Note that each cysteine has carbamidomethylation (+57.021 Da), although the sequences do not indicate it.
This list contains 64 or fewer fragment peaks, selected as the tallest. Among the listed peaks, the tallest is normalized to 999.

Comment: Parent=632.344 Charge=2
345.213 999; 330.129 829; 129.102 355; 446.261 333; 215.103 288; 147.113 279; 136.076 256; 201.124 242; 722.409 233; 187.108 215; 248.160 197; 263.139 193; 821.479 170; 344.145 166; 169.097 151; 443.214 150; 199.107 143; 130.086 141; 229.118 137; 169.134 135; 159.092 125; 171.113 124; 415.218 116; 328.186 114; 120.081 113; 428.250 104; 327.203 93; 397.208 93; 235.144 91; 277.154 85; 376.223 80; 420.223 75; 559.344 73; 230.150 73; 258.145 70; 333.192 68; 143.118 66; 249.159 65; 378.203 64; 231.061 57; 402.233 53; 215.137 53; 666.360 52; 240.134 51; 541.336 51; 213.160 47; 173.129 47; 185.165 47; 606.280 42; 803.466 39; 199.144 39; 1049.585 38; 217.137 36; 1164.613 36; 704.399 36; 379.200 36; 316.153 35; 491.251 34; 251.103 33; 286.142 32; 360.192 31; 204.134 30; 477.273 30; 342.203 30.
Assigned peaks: 129.102 is y1-18 | 130.086 is y1-17 | 136.076 is Y immonium | 147.113 is y1 | 171.113 is internal TP-28 | 185.165 is internal IV-28 | 187.108 is a2 | 199.107 is internal TP | 201.124 is internal DI-28 | 213.160 is internal IV | 215.103 is b2 | 229.118 is internal DI | 230.150 is y2-18 | 231.061 is internal DD | 235.144 is internal VY-28 | 248.160 is y2 | 249.159 is internal YL-28 | 263.139 is internal VY | 277.154 is internal YL | 327.203 is y3-18 | 328.186 is y3-17 | 330.129 is b3 | 344.145 is internal DDI | 345.213 is y3 | 360.192 is internal YLT-18 | 376.223 is internal IVY | 378.203 is internal YLT | 402.233 is y7-18^2+ | 415.218 is a4 | 428.250 is y4-18 | 443.214 is b4 | 446.261 is y4 | 477.273 is internal VYLT | 491.251 is internal DIVY | 541.336 is y5-18 | 559.344 is y5 | 704.399 is y6-18 | 722.409 is y6 | 803.466 is y7-18 | 821.479 is y7 | 1049.585 is y9 | 1164.613 is y10
Possible peptides:
  VDDIVYLTPTK	99%
Cleavages seen: 10 of 10; Protein match: Lipoprotein, putative (TDE_2350, Q73K72); Position in protein: 164-174; Organism: Treponema denticola; Observed mass: 1262.673 Da

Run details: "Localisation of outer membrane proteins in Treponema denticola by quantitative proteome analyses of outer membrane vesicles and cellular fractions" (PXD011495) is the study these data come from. The sample analysed here came from Treponema denticola ATCC 35405. The proteins had been digested by trypsin. Acquired on Q Exactive.